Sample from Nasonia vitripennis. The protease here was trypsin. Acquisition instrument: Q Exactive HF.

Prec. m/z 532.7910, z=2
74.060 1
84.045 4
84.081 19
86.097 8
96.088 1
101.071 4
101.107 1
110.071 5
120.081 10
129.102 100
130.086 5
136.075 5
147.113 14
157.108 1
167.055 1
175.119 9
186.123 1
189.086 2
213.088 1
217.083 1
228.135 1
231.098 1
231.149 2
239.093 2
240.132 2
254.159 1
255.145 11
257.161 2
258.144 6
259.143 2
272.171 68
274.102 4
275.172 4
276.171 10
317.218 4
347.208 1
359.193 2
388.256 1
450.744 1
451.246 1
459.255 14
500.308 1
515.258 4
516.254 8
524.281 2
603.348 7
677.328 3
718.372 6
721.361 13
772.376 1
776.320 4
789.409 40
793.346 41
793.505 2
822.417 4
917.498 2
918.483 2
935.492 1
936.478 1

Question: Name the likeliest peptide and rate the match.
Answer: {"FKADSQLQK": 0.99}

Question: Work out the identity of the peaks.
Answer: 147.113 y1 | 275.172 y2 | 388.256 y3 | 603.348 y5 | 718.372 y6 | 789.409 y7 | 917.498 y8 | 459.255 y8(2+) | 276.171 b2 | 347.208 b3 | 677.328 b6 | 129.102 y1-H2O | 130.086 y1-NH3 | 257.161 y2-H2O | 258.144 y2-NH3 | 772.376 y7-NH3 | 450.744 y8-NH3(2+) | 259.143 b2-NH3 | 524.281 parent-NH3(2+) | 274.102 internal-ADS | 84.045 Imm-Q-NH3 | 84.081 Imm-K-NH3 | 86.097 Imm-L/I | 101.071 Imm-Q | 101.107 Imm-K | 120.081 Imm-F

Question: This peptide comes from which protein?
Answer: DNA topoisomerase 2 (A0A7M7QZ82), residues 440 to 448 (shared; other genes: 3).

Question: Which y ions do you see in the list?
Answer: y1, y2, y3, y5, y6, y7 and y8.

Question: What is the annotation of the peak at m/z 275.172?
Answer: m/z 275.172 corresponds to y2, i.e. the last 2 residues (QK), charge 1+.